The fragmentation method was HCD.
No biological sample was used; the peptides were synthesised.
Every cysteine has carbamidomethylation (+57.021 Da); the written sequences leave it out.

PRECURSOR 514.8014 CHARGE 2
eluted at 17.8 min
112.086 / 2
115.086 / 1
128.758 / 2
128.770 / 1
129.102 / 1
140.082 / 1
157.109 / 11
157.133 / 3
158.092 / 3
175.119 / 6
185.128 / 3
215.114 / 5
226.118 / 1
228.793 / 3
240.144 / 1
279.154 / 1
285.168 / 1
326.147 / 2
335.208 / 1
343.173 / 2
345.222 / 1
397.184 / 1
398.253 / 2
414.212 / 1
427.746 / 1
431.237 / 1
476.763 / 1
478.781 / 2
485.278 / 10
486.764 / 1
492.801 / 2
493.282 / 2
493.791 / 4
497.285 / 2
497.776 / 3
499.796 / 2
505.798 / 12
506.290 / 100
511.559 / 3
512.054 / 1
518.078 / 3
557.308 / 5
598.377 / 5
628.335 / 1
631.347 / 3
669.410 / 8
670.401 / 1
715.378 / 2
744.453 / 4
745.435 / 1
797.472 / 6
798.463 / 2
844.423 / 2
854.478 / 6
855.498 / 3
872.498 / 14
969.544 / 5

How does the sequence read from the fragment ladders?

Precursor record: m/z 514.8014 | charge 2+ | neutral mass 1027.588 Da.

Start at 19.018 (water plus a proton) and follow the y series from the C-terminus:
y1 175.119: +156.101 = R
y? 431.237: +256.118 = possibly Q + Q
y? 631.347: +200.110 = tentatively L/I + S, or T + V, order unknown
y? 872.498: +241.151 = tentatively L/I + Q, order unknown
The gap from the last y ion to the whole peptide (MH+) is 156.10, which corresponds to R

Starting from a proton (1.007), the b series reads from the N-terminus:
b2 285.168: +284.161 = tentatively Q + R, order unknown
b3 398.253: +113.085 = L/I
b4 485.278: +87.025 = S
b5 598.377: +113.099 = L/I
b6 669.410: +71.033 = A
b7 797.472: +128.062 = Q
b8 854.478: +57.006 = G
Gap from the last b ion to MH+ - H2O: 156.11 = R

Joining the ladders at b 285.168 and y 872.498: 128.06 = Q

So the match is RQLSLAQGR, and its mass works out to 1027.589 Da. The ladders do not distinguish L from I.

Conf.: 0.99
Interpreted peaks:
175.12 y1
431.24 y4
631.35 y6
872.50 y8
285.17 b2
398.25 b3
485.28 b4
598.38 b5
669.41 b6
335.21 b6^2
797.47 b7
854.48 b8
427.75 b8^2
157.11 y1-H2O
158.09 y1-NH3
215.11 y2-NH3
343.17 y3-NH3
414.21 y4-NH3
505.80 parent-H2O^2
506.29 parent-NH3^2
157.13 int. LA-CO
185.13 int. LA
112.09 immonium R-NH3